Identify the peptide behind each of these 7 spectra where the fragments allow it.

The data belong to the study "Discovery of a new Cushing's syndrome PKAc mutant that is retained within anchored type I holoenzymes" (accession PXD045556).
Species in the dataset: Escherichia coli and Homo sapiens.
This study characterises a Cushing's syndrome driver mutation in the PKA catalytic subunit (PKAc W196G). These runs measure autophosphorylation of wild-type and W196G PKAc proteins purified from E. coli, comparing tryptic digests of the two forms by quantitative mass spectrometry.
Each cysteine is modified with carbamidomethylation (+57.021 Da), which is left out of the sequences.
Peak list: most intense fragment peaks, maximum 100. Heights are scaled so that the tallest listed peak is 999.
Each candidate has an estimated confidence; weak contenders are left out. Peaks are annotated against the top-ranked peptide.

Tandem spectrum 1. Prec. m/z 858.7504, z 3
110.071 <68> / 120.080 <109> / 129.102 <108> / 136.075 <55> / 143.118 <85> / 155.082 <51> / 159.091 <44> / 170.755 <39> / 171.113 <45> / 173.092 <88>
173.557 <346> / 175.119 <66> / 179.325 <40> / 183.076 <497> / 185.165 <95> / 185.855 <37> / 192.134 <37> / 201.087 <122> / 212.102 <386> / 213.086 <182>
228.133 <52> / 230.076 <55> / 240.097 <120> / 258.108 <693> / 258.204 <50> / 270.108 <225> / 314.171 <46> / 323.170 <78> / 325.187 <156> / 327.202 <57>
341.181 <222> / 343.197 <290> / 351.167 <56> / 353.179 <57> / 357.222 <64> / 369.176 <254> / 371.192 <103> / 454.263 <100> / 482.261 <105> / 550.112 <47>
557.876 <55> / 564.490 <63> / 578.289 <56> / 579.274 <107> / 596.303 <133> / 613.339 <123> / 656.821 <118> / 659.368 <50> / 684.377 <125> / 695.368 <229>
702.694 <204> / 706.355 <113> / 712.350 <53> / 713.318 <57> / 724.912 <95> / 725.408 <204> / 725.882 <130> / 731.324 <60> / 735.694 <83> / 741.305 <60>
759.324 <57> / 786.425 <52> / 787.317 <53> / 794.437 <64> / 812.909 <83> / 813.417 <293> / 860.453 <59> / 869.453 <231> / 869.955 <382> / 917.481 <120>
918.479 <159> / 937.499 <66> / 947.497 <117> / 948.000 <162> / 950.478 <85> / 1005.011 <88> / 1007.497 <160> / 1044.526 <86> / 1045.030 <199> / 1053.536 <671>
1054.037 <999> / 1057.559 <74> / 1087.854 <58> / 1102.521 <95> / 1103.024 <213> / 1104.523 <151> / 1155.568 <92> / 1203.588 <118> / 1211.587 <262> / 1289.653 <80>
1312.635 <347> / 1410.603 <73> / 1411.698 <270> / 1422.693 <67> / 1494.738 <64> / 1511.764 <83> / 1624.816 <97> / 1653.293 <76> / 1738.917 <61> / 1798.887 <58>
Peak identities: 175.119 [y_1]; 1410.603 [y_13]; 1102.521 [y_21^2]; 201.087 [b_2]; 258.108 [b_3]; 371.192 [b_4]; 357.222 [y_3-H3PO4]; 613.339 [y_6-H3PO4]; 684.377 [y_7-H3PO4]; 813.417 [y_8-H3PO4]; 950.478 [y_9-H3PO4]; 1007.497 [y_10-H3PO4]; 1211.587 [y_12-H3PO4]; 1312.635 [y_13-H3PO4]; 656.821 [y_13-H3PO4^2]; 1411.698 [y_14-H3PO4]; 706.355 [y_14-H3PO4^2]; 1624.816 [y_16-H3PO4]; 812.909 [y_16-H3PO4^2]; 869.453 [y_17-H3PO4^2]; 947.497 [y_19-H3PO4^2]; 1005.011 [y_20-H3PO4^2]; 1053.536 [y_21-H3PO4^2]; 183.076 [b_2-H2O]; 240.097 [b_3-H2O]; 353.179 [b_4-H2O]; 173.092 [a_2]; 343.197 [a_4]; 143.118 [int GL-CO]; 171.113 [int GL]; 213.086 [int PD]; 228.133 [int LN]; 270.108 [int PDG]; 327.202 [int VLN]; 369.176 [int PDGV]; 482.261 [int PDGVL]; 596.303 [int PDGVLN]; 110.071 [H immonium]; 120.080 [F immonium]; 869.955 [y_17-H3PO4^2 isotope]; 948.000 [y_19-H3PO4^2 isotope]; 1054.037 [y_21-H3PO4^2 isotope]; 1103.024 [y_21^2 isotope]
Matches:
1) EAGLPDGVLNVVTGFGHEAGQALS[Phospho]R	99%
Neutral mass: 2573.229 Da

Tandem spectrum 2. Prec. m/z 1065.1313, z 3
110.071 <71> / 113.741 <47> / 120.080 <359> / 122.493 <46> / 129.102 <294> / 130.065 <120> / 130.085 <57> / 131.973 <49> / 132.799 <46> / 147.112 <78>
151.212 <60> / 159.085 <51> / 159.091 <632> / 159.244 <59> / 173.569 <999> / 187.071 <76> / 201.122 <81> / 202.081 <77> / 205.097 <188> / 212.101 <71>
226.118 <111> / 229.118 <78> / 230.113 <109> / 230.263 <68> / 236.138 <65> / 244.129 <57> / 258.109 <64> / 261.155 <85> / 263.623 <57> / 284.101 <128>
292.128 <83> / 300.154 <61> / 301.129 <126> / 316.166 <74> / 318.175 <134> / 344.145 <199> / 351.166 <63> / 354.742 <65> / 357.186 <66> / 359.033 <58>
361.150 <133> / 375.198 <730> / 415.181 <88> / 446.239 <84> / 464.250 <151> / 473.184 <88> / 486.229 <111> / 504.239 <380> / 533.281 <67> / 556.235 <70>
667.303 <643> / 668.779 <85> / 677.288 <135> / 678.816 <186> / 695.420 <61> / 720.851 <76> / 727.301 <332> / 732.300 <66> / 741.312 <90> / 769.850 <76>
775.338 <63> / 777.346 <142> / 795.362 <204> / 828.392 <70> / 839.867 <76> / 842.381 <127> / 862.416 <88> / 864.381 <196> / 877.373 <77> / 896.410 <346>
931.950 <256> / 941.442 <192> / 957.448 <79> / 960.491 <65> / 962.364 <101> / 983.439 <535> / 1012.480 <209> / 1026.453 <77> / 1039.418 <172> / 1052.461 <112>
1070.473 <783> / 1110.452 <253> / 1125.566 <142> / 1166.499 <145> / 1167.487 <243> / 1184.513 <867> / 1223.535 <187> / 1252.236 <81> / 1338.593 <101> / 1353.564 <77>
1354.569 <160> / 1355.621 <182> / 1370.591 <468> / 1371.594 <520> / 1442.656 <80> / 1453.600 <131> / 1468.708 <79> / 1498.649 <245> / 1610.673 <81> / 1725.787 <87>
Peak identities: 147.112 [y_1]; 261.155 [y_2]; 318.175 [y_3]; 375.198 [y_4]; 504.239 [y_5]; 667.303 [y_6]; 795.362 [y_7]; 896.410 [y_8]; 983.439 [y_9]; 1070.473 [y_10]; 1184.513 [y_11]; 1370.591 [y_12]; 1498.649 [y_14]; 205.097 [b_2]; 292.128 [b_3]; 1039.418 [b_10]; 1110.452 [b_11]; 1223.535 [b_12]; 1453.600 [b_14]; 727.301 [b_14^2]; 129.102 [y_1-H2O]; 130.085 [y_1-NH3]; 244.129 [y_2-NH3]; 357.186 [y_4-H2O]; 486.229 [y_5-H2O]; 777.346 [y_7-H2O]; 1052.461 [y_10-H2O]; 1166.499 [y_11-H2O]; 1167.487 [y_11-NH3]; 1353.564 [y_12-NH3]; 677.288 [y_12-NH3^2]; 741.312 [y_14-NH3^2]; 1610.673 [y_15-NH3]; 361.150 [b_4-H2O]; 842.381 [b_9-H3PO4]; 941.442 [b_10-H3PO4]; 1012.480 [b_11-H3PO4]; 1125.566 [b_12-H3PO4]; 1355.621 [b_14-H3PO4]; 1468.708 [b_15-H3PO4]; 1725.787 [b_18-H3PO4]; 187.071 [int EG]; 201.122 [int SI]; 202.081 [int NS]; 212.101 [int TQ-H2O]; 229.118 [int ID]; 230.113 [int TQ]; 258.109 [int EGA]; 300.154 [int AID]; 301.129 [int WN]; 344.145 [int IDD]; 415.181 [int AIDD]; 473.184 [int DDIE]; 110.071 [H immonium]; 120.080 [F immonium]; 159.091 [W immonium]; 1371.594 [y_12 isotope]
Matches:
1) FGSSIS[Phospho]GSHVAIDDIEGAWNSSTQYEGGNK	40%
2) FGSS[Phospho]ISGSHVAIDDIEGAWNSSTQYEGGNK	30%
3) FGSSISGS[Phospho]HVAIDDIEGAWNSSTQYEGGNK	25%
Positional isomers that this scan does not fully resolve.
Neutral mass: 3192.372 Da

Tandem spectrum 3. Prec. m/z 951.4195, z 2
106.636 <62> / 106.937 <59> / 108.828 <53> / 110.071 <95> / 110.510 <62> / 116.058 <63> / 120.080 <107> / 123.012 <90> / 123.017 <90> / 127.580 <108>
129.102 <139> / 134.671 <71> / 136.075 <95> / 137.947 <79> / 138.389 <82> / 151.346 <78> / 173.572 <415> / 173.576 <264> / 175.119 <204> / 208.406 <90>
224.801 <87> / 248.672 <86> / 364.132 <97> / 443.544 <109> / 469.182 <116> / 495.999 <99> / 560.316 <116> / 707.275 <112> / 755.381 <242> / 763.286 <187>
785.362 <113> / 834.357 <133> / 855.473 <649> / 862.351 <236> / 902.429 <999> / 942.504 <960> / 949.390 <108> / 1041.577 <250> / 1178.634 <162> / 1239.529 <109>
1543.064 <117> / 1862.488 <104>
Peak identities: 175.119 [y_1]; 855.473 [y_7]; 942.504 [y_8]; 1041.577 [y_9]; 1178.634 [y_10]; 755.381 [y_13-H3PO4^2]; 364.132 [b_3-H3PO4]; 763.286 [b_6-H3PO4]; 862.351 [b_7-H3PO4]; 949.390 [b_8-H3PO4]; 902.429 [precursor-H3PO4^2]; 110.071 [H immonium]; 120.080 [F immonium]; 136.075 [Y immonium]
Matches:
1) YMS[Phospho]FDHVSPPEMLLR	99%
Neutral mass: 1900.824 Da

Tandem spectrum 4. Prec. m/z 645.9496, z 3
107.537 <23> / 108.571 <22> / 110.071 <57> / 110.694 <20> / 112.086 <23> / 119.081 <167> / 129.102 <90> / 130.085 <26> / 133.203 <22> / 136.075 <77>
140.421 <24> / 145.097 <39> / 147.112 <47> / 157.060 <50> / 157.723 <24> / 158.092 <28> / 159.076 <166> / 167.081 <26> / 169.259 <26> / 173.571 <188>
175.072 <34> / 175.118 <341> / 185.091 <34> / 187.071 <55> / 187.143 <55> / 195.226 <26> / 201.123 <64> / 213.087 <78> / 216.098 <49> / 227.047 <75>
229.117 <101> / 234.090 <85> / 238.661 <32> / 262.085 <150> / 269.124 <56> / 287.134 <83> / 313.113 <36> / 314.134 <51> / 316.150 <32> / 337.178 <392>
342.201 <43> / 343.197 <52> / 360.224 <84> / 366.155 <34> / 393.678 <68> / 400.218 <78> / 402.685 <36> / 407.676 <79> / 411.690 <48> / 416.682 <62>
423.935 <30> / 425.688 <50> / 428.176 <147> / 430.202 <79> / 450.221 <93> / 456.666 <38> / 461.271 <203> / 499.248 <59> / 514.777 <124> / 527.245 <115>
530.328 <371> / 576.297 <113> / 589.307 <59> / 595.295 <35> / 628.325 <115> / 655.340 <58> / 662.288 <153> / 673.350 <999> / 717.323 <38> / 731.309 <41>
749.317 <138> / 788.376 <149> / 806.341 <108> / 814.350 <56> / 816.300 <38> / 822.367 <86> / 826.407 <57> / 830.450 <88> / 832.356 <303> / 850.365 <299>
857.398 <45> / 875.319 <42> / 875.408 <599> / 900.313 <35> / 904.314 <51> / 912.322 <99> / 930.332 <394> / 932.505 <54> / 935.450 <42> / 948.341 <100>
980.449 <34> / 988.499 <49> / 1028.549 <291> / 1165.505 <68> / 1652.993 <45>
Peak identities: 147.112 [y_1]; 360.224 [y_3]; 461.271 [y_4]; 576.297 [y_5]; 673.350 [y_6]; 337.178 [y_6^2]; 788.376 [y_7]; 875.408 [y_8]; 988.499 [y_9]; 187.071 [b_2]; 430.202 [b_4]; 948.341 [b_8]; 129.102 [y_1-H2O]; 130.085 [y_1-NH3]; 343.197 [y_3-NH3]; 655.340 [y_6-H2O]; 857.398 [y_8-H2O]; 662.288 [b_6-H3PO4]; 749.317 [b_7-H3PO4]; 850.365 [b_8-H3PO4]; 930.332 [b_8-H2O]; 425.688 [b_8-H3PO4^2]; 1165.505 [b_11-H3PO4]; 159.076 [a_2]; 185.091 [int DP-CO]; 201.123 [int IS]; 213.087 [int DP]; 216.098 [int TN]; 314.134 [int PDT]; 316.150 [int ISD]; 428.176 [int PDTN]; 527.245 [int PDTNV]; 112.086 [R-NH3 immonium]; 136.075 [Y immonium]
Matches:
1) DASRYS[Phospho]STISDPDTNVK	85%
2) DASRYSS[Phospho]TISDPDTNVK	10%
Positional isomers that this scan does not fully resolve.
Neutral mass: 1934.827 Da

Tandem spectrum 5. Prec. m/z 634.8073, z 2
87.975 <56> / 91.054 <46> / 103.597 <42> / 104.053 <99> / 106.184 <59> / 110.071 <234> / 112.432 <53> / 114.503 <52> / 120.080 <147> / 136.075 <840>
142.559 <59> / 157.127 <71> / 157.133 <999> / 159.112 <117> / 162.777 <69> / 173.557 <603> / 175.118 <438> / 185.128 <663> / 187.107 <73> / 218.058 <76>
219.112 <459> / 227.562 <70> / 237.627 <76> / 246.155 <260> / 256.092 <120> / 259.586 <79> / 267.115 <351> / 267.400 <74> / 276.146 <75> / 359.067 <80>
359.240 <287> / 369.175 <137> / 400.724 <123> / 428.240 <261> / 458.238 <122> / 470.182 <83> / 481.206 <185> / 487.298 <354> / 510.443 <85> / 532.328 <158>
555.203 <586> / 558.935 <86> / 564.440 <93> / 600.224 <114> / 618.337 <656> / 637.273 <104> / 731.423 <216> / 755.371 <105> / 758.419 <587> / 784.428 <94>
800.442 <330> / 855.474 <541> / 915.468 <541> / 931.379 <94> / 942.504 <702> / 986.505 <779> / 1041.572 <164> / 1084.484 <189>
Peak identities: 175.118 [y_1]; 246.155 [y_2]; 359.240 [y_3]; 487.298 [y_4]; 618.337 [y_5]; 731.423 [y_6]; 1084.484 [y_9]; 185.128 [b_2]; 800.442 [y_7-H3PO4]; 400.724 [y_7-H3PO4^2]; 915.468 [y_8-H3PO4]; 458.238 [y_8-H3PO4^2]; 986.505 [y_9-H3PO4]; 157.133 [a_2]; 104.053 [M immonium]
Matches:
1) ALADS[Phospho]LMQLAR	99%
Neutral mass: 1267.600 Da

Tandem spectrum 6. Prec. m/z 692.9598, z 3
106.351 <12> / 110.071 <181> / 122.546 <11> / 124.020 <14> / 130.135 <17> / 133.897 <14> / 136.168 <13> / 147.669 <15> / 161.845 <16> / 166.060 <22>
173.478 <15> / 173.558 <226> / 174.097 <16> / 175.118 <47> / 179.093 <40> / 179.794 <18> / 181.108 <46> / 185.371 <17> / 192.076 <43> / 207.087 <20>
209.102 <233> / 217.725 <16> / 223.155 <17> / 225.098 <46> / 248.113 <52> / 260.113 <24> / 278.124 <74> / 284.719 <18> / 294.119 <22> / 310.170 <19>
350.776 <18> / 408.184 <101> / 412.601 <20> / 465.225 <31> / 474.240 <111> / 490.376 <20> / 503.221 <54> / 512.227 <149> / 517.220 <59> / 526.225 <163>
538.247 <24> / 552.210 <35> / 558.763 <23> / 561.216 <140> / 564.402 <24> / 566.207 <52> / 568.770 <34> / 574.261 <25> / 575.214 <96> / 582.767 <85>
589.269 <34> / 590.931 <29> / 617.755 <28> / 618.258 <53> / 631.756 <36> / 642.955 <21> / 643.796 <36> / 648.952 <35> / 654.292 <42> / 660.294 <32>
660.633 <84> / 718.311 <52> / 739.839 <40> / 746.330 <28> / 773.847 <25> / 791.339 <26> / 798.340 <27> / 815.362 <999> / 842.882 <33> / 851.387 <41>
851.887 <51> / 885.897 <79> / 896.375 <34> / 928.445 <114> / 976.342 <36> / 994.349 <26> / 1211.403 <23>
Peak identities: no ion series assigned
Matches: none found
Neutral mass: 2075.858 Da

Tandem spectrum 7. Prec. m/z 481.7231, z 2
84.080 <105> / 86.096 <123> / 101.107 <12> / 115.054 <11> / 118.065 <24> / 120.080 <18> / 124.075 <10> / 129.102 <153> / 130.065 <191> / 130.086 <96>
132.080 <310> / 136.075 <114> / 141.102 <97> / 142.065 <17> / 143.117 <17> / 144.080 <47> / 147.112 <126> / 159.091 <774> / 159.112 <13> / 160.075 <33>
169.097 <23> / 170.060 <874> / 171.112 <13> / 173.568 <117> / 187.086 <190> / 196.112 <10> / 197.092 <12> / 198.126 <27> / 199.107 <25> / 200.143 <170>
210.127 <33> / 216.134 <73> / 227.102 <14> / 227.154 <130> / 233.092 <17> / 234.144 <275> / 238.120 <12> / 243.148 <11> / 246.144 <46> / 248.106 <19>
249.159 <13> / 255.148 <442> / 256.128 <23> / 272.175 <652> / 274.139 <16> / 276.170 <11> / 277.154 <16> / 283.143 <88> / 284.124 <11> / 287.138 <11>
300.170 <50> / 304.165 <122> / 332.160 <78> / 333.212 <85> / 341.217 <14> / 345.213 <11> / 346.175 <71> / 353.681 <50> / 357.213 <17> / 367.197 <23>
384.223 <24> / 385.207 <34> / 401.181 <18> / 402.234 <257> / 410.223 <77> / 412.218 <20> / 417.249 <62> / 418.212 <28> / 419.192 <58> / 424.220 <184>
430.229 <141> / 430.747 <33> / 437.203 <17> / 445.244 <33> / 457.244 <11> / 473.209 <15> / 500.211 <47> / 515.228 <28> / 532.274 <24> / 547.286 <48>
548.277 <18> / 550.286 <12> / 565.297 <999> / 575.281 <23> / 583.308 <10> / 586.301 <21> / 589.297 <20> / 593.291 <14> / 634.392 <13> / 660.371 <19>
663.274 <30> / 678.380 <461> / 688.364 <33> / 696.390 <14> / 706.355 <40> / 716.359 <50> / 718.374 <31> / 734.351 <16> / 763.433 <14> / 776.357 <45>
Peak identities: 147.112 [y_1]; 234.144 [y_2]; 333.212 [y_3]; 500.211 [y_4]; 663.274 [y_5]; 776.357 [y_6]; 300.170 [b_2]; 129.102 [y_1-H2O]; 130.086 [y_1-NH3]; 216.134 [y_2-H2O]; 402.234 [y_4-H3PO4]; 565.297 [y_5-H3PO4]; 678.380 [y_6-H3PO4]; 272.175 [a_2]; 473.209 [precursor-NH3^2]; 249.159 [int IY-CO]; 277.154 [int IY]; 84.080 [K-NH3 immonium]; 86.096 [L/I immonium]; 101.107 [K immonium]; 136.075 [Y immonium]; 159.091 [W immonium]
Matches:
1) WIYS[Phospho]VSK	99%
Neutral mass: 961.432 Da